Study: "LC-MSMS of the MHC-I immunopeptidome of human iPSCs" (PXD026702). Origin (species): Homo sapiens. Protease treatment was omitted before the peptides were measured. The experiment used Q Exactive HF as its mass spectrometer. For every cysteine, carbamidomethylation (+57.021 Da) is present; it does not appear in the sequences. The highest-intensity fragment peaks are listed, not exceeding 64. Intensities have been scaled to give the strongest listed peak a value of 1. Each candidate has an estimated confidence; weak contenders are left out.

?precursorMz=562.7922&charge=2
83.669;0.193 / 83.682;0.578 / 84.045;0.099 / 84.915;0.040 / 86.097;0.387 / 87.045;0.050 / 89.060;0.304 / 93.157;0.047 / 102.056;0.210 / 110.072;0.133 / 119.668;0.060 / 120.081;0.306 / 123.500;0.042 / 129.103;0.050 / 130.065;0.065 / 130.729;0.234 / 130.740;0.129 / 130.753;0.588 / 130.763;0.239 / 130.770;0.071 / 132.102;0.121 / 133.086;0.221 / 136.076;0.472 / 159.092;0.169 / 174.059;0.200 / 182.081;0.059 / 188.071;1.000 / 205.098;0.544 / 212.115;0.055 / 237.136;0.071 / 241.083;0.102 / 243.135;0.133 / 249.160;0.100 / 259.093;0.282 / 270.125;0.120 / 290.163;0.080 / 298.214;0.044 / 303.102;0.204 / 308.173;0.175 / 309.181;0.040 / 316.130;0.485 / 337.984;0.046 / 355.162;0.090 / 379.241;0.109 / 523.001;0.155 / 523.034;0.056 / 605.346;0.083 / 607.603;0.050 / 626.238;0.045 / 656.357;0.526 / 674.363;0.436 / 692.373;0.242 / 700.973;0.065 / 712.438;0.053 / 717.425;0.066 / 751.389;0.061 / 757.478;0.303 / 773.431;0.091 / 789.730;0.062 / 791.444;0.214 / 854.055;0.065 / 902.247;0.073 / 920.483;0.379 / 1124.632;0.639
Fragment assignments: 84.05 imm E-H2O; 102.06 imm E; 110.07 imm H; 159.09 imm W; 205.10 y1; 237.14 b2; 290.16 b3-H2O; 308.17 b3; 316.13 y2-H2O; 605.35 b6; 674.36 b7-H2O; 692.37 b7; 773.43 b8-H2O; 791.44 b8; 920.48 b9
Call: HVAPVTSVEW (near certain)
Mods: none
Precursor error: +3.2 ppm
Bond coverage: 6 of 9
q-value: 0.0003
Source protein: Glutamate-rich WD repeat-containing protein 1 (GRWD1, Q9BQ67)
Species: Homo sapiens